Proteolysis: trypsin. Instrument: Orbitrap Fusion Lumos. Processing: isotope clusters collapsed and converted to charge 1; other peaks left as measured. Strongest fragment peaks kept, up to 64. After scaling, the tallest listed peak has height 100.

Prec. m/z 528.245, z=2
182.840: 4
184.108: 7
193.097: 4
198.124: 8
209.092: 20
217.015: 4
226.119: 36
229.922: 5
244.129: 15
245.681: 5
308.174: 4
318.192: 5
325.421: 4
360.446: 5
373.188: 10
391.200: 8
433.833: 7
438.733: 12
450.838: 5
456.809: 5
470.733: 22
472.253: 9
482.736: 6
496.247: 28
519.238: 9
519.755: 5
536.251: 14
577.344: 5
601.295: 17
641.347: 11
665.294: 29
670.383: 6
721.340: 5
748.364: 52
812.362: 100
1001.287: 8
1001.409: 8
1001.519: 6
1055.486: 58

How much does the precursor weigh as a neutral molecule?
Applying (m/z − 1.00728) × 2 yields 1054.475 Da.

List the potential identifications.
DKFENM[+15.9949]GAK
Confidence: 99%
Other possibilities: none found

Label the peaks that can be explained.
{"y7": 812.362, "parent": 1055.486, "y7-CH4SO": 748.364, "b2-H2O": 226.119, "y6": 665.294, "parent-CH4SO++": 496.247, "y8++": 470.733, "y6-CH4SO": 601.295, "b2": 244.129, "y5": 536.251, "y8-CH4SO++": 438.733, "b3-H2O": 373.188, "parent-H2O++": 519.238, "y5-CH4SO": 472.253, "b3": 391.200}

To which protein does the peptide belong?
Heat shock protein 60, mitochondrial (HSP60, P19882), residues 85 to 93.